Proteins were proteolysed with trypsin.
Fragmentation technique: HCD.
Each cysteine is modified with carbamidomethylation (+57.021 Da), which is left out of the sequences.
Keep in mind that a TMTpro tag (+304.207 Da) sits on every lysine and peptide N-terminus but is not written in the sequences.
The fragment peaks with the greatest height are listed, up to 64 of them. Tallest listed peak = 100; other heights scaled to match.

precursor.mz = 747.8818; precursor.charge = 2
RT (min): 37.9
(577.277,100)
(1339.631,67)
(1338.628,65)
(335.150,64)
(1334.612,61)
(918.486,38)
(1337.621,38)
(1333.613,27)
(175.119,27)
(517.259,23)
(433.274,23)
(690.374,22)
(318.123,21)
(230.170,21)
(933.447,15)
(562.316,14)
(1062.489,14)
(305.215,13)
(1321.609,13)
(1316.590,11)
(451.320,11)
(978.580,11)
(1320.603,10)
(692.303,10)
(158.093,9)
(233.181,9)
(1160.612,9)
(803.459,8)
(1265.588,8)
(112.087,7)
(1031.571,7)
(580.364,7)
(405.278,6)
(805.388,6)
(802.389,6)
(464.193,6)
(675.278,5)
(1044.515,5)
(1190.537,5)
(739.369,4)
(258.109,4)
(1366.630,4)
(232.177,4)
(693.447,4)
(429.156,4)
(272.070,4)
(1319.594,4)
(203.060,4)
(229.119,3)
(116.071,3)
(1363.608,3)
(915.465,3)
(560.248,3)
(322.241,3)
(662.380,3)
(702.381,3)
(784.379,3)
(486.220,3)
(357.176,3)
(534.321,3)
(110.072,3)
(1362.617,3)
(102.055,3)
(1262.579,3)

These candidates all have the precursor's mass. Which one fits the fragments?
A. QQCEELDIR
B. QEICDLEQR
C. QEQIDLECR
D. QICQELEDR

C. b and y ions matched to peaks: 3 for A, 5 for B, 15 for C and 3 for D.

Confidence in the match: 99%
What each peak is: {"E immonium": 102.06, "R-17 immonium": 112.09, "y1-17": 158.09, "y1": 175.12, "int ID": 229.12, "int EQ": 258.11, "cleaved tag": 305.22, "y2-17": 318.12, "y2": 335.15, "int QID": 357.18, "a1": 405.28, "b1": 433.27, "y3": 464.19, "int EQID": 486.22, "a2": 534.32, "y4-17": 560.25, "b2": 562.32, "y4": 577.28, "a3": 662.38, "y5-17": 675.28, "b3": 690.37, "y5": 692.30, "p-17^2": 739.37, "b4": 803.46, "y6": 805.39, "b5": 918.49, "y7": 933.45, "b6": 1031.57, "y8": 1062.49, "b7": 1160.61}